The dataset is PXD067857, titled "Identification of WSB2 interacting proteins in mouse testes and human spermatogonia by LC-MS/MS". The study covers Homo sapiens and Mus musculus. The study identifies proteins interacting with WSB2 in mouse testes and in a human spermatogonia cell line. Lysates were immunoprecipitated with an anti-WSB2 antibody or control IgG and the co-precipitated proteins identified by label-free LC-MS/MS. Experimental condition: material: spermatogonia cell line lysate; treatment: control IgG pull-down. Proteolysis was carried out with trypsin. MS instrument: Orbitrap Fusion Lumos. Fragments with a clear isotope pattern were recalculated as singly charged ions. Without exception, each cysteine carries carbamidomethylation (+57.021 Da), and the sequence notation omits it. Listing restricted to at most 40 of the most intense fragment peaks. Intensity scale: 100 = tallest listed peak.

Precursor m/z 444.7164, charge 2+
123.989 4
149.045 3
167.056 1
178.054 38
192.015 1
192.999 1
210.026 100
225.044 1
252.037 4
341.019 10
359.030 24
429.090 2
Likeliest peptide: YYASWAK (very low)
Annotated peaks: no assignments